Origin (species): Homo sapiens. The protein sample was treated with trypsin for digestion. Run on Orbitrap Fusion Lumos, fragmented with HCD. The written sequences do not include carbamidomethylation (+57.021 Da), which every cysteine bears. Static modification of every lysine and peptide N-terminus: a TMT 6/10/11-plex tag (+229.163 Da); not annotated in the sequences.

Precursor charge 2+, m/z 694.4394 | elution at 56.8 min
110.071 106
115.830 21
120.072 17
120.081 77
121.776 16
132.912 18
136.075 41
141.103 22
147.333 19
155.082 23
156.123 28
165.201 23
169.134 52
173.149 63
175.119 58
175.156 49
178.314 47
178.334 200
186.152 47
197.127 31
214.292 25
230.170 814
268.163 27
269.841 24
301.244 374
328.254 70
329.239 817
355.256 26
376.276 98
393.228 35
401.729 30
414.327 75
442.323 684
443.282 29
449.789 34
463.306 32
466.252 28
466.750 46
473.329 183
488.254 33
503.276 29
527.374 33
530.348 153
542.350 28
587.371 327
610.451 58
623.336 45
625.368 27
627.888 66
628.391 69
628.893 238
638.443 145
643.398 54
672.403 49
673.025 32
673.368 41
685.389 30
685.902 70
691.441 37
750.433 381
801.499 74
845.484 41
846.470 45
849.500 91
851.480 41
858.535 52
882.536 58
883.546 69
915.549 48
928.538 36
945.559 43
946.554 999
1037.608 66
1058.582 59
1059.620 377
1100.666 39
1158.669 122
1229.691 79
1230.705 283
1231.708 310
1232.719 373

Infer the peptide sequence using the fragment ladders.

With m/z 694.4394 and charge 2+, the precursor has a neutral mass of 1386.864 Da.

y series read C-terminus first; origin at water plus a proton (19.018):
y1 376.276: +357.258 = K(+229.16)
y2 473.329: +97.053 = P
y3 530.348: +57.019 = G
y4 587.371: +57.023 = G
y5 750.433: +163.062 = Y
y6 849.500: +99.067 = V
y7 946.554: +97.054 = P
Whole peptide (MH+) minus the last y ion: 441.32 = a gap that may be L/I + V, after taking off the terminal +229.16 (this step gives no order)

Stepping through the b ions from the N-terminus, beginning from a proton (1.007):
b1 329.239: +328.232 = V with the terminal +229.16
b2 442.323: +113.084 = L/I
b4 638.443: +196.120 = a gap that may be P + V (this step gives no order)
b5 801.499: +163.056 = Y
b6 858.535: +57.036 = G
b7 915.549: +57.014 = G
From the end of the b ladder to the whole peptide (MH+, less water): 454.31 = a gap that may be K(+229.16) + P (this step gives no order)

The matched peptide is VLPVYGGPK, calculated mass 1386.864 Da. The mass differences alone cannot distinguish L from I.

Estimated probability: 0.99
Fragment assignments:
136.075 → immonium Y
155.082 → int. GP
169.134 → int. PV-CO
197.127 → int. PV
230.170 → cleaved tag
301.244 → a1
329.239 → b1
376.276 → y1
414.327 → a2
442.323 → b2
473.329 → y2
530.348 → y3
587.371 → y4
610.451 → a4
638.443 → b4
750.433 → y5
801.499 → b5
849.500 → y6
858.535 → b6
915.549 → b7
946.554 → y7